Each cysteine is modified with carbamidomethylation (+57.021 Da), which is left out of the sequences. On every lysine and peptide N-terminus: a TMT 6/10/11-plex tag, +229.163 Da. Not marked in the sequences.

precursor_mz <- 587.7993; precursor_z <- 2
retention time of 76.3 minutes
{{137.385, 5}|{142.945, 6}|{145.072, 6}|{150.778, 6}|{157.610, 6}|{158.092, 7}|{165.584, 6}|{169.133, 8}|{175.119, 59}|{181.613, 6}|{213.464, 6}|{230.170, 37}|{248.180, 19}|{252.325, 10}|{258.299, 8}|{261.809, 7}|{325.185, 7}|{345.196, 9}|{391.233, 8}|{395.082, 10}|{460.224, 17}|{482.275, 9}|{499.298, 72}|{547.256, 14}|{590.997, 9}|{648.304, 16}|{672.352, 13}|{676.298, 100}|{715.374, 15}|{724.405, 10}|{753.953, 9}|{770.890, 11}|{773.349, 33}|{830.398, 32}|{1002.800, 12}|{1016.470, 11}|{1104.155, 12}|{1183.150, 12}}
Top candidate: DDSEPVQR
ID confidence: high
Also possible: none close
Monoisotopic mass: 1173.5829 Da; Error: +1.0 ppm; Backbone bonds with an ion: 6 of 7; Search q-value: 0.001; Protein: Ras GTPase-activating protein-binding protein 2 (G3BP2, Q9UN86); Residues: 380-387; Organism: Homo sapiens; Observed mass: 1173.584 Da; Peptide ends: one end was not made by the enzyme
Peak annotations:
  158.09 y1-17
  175.12 y1
  230.17 whole tag
  325.19 internal PVQ
  345.20 b1
  460.22 b2
  482.28 y4-17
  499.30 y4
  547.26 b3
  648.30 a4
  676.30 b4
  715.37 y6
  773.35 b5
  830.40 y7

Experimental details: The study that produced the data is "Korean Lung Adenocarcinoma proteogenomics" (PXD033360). Sample source (organism): Homo sapiens. Sample details: material: lung tissue; clinical group: never-smoker lung adenocarcinoma without EGFR or ALK alteration; extract: tryptic peptides, high-pH reversed-phase fraction, global proteome; fraction: 14. Digest: trypsin. MS/MS on Q Exactive, fragmentation by HCD.